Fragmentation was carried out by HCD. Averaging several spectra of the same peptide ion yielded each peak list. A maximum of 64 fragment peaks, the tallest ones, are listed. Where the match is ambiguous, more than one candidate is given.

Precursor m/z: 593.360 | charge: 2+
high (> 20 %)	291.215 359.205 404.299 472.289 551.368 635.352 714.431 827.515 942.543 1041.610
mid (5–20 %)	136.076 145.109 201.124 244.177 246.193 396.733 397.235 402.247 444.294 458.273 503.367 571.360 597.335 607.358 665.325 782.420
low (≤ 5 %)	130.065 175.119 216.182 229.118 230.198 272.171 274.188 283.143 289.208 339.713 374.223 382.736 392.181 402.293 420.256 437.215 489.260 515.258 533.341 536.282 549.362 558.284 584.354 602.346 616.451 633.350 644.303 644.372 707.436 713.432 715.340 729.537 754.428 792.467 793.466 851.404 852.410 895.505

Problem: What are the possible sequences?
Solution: [iTRAQ4plex]-VDLYFLK[iTRAQ4plex] - very high

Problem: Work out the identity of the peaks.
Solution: 136.076 (imm Y); 145.109 (tag ion); 201.124 (internal DL-CO); 216.182 (a1); 229.118 (internal DL); 244.177 (b1); 274.188 (y1-NH3); 291.215 (y1); 359.205 (b2); 392.181 (internal DLY); 404.299 (y2); 444.294 (a3); 472.289 (b3); 551.368 (y3); 584.354 (p-H2O^2); 607.358 (a4); 635.352 (b4); 714.431 (y4); 754.428 (a5); 782.420 (b5); 827.515 (y5); 895.505 (b6); 942.543 (y6)

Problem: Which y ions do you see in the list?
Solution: y1, y2, y3, y4, y5 and y6.

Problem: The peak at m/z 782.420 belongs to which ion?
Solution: Identity of m/z 782.420: b5 - the first 5 residues (VDLYF), charge 1+.

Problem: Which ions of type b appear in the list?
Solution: b1, b2, b3, b4, b5 and b6.